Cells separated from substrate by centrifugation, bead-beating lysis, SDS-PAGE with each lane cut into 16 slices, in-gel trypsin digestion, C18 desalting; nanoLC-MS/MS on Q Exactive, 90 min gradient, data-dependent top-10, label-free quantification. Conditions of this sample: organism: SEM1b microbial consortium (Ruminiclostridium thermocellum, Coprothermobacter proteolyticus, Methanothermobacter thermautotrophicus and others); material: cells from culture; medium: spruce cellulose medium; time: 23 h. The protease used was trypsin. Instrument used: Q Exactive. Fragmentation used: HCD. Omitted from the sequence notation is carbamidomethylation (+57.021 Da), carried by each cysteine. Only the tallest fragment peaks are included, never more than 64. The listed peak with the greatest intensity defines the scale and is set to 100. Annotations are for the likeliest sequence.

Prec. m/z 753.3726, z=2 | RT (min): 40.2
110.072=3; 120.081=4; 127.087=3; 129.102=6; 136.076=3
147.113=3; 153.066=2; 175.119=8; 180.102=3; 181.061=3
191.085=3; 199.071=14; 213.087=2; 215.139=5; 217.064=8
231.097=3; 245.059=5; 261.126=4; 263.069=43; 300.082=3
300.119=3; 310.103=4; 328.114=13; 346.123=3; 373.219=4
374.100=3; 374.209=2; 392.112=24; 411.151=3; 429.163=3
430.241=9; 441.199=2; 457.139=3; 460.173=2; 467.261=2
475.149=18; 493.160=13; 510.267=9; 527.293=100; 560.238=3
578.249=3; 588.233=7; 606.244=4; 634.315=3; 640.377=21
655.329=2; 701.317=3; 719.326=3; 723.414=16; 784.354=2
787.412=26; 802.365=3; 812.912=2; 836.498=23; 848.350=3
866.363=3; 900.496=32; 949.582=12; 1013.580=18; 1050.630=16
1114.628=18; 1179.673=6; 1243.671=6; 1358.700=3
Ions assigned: 175.119 y1, 199.071 b2-CH4SO, 213.087 internal-ET-H2O, 215.139 internal-TL, 231.097 internal-ET, 245.059 b2-H2O, 261.126 internal-LM(ox), 263.069 b2, 328.114 b3-CH4SO, 346.123 internal-DET, 373.219 y3, 374.100 b3-H2O, 374.209 internal-LLM(ox), 392.112 b3, 429.163 b4-CH4SO, 430.241 y4, 475.149 b4-H2O, 493.160 b4, 510.267 y5-NH3, 527.293 y5, 578.249 a5, 588.233 b5-H2O, 606.244 b5, 640.377 y6, 655.329 b6-CH4SO, 701.317 b6-H2O, 719.326 b6, 723.414 y7-CH4SO, 787.412 y7, 802.365 b7-CH4SO, 836.498 y8-CH4SO, 848.350 b7-H2O, 866.363 b7, 900.496 y8, 949.582 y9-CH4SO, 1013.580 y9, 1050.630 y10-CH4SO, 1114.628 y10, 1179.673 y11-CH4SO, 1243.671 y11, 1358.700 y12
Leading candidate: M(ox)DETLLM(ox)IPGPTR (confidence 0.99)
Chemical formula: C63H108N16O22S2 | Matched intensity: 87% | Bonds covered: 11 of 12